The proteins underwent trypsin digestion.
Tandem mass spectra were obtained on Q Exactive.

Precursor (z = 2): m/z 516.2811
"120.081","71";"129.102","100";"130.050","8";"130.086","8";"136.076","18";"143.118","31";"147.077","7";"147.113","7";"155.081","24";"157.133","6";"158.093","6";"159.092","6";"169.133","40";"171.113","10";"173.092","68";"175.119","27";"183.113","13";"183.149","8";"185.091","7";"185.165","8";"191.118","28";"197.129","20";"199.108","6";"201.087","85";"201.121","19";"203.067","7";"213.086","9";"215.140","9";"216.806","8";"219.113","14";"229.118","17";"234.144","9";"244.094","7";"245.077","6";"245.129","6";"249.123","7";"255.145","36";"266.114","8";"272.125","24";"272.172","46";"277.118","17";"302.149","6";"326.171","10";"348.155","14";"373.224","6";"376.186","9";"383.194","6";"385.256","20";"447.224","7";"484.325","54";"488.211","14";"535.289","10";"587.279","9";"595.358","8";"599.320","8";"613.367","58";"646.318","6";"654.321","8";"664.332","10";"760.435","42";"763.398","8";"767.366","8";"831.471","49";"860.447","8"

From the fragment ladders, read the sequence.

Converting the precursor at m/z 516.2811 (2+) to neutral mass gives 1030.548 Da.

Here is the y series, read from the C-terminus and starting from water plus a proton (19.018):
y1 175.119: +156.101 = R
y2 272.172: +97.053 = P
y3 385.256: +113.084 = L/I
y4 484.325: +99.069 = V
y5 613.367: +129.042 = E
y6 760.435: +147.068 = F
y7 831.471: +71.036 = A
From the last y ion to the whole peptide (MH+): 200.08 = a gap that may be A + E (this step gives no order)

b series (read from the N-terminus; start 1.007, a proton):
b2 201.087: +200.080 = a gap that may be A + E, or C + P (this step gives no order)
b3 272.125: +71.038 = A

Putting the steps together: {200.080}AFEVLPR. This is not a full sequence. L = Leu or Ile.

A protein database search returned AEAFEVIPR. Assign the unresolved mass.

The gap of 200.080 is AE, calculated 200.080.
Calculated mass 1030.545 Da; observed 1030.548 Da.

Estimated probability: 99%
Marked peaks:
201.09  b2
120.08  imm F
173.09  a2
613.37  y5
484.33  y4
831.47  y7
272.17  y2
760.44  y6
255.15  y2-NH3
191.12  int. AF-CO
175.12  y1
272.13  b3
385.26  y3
277.12  int. FE
229.12  int. EV
348.16  int. EAF
219.11  int. AF
376.19  int. FEV
595.36  y5-H2O
249.12  int. FE-CO
447.22  int. AFEV
158.09  y1-NH3